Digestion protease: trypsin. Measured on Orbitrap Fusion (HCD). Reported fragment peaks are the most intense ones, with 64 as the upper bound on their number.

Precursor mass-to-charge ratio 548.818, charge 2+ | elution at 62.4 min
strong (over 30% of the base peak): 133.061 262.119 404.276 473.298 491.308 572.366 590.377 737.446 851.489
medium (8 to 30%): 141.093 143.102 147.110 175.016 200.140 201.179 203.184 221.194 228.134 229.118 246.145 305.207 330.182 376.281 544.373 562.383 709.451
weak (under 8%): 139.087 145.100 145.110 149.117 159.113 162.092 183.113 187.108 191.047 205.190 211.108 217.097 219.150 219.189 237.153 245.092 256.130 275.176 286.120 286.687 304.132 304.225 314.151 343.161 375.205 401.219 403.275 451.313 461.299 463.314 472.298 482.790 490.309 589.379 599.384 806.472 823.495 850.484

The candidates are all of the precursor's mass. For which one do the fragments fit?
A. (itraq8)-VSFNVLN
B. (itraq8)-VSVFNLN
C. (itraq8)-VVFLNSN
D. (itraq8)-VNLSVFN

(itraq8)-VSVFNLN, choice B. How many b and y ions does each candidate match? 5 for A, 7 for B, 2 for C and 2 for D.

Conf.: near certain
What each peak is: 133.061 -> y1; 159.113 -> internal-SV-CO; 187.108 -> internal-SV; 228.134 -> y2-H2O; 229.118 -> y2-NH3; 246.145 -> y2; 262.119 -> internal-FN; 343.161 -> y3-NH3; 376.281 -> a1; 404.276 -> b1; 463.314 -> a2; 473.298 -> b2-H2O; 491.308 -> b2; 562.383 -> a3; 572.366 -> b3-H2O; 590.377 -> b3; 709.451 -> a4; 737.446 -> b4; 823.495 -> a5; 851.489 -> b5